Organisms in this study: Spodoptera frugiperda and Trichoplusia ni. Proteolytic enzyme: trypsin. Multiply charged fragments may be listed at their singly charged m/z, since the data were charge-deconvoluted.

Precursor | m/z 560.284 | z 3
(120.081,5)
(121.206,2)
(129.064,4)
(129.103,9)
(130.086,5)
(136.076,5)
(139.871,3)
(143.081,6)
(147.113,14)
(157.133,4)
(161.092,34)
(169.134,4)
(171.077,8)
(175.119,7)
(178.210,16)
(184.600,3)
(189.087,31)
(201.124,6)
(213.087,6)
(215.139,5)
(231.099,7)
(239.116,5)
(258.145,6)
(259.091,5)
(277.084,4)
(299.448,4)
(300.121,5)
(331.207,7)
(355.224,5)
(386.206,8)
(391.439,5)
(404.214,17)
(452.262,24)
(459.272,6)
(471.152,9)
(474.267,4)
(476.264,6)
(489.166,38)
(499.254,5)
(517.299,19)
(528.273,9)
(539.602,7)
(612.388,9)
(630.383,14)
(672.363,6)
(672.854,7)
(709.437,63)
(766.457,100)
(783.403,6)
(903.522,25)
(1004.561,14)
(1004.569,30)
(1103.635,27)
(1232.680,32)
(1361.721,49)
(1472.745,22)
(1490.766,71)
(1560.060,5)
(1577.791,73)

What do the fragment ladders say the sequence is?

The precursor appears at m/z 560.284 with charge 3+; its neutral mass is 1677.830 Da.

y series (read from the C-terminus; start 19.018, water plus a proton):
y1 175.119: +156.101 = R
y? 612.388: +437.269 = an open gap
y? 709.437: +97.049 = P
y? 766.457: +57.020 = G
y? 903.522: +137.065 = H
y? 1004.561: +101.039 = T
y? 1103.635: +99.074 = V
y? 1232.680: +129.045 = E
y? 1361.721: +129.041 = E
y? 1490.766: +129.045 = E
y? 1577.791: +87.025 = S
Difference between MH+ and the last y ion: 101.05 = T

These steps get as far as TSEEEVTHGP<437.269>R, leaving the gaps open.

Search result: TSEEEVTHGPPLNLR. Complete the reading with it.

PLNL weighs 437.264, for the gap of 437.269.
Whole peptide: calculated 1677.832 Da, measured 1677.830.

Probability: 99%
Annotation: 161.092 = a2+, 171.077 = b2-H2O+, 175.119 = y1+, 189.087 = b2+, 201.124 = internal VT, 231.099 = internal EE-CO, 239.116 = internal TH, 259.091 = internal EE, 300.121 = b3-H2O+, 355.224 = y6++, 452.262 = y8++, 612.388 = y5+, 672.363 = y12-H2O++, 672.854 = y12-NH3++, 709.437 = y6+, 766.457 = y7+, 903.522 = y8+, 1004.561 = y9+, 1103.635 = y10+, 1232.680 = y11+, 1361.721 = y12+, 1472.745 = y13-H2O+, 1490.766 = y13+, 1577.791 = y14+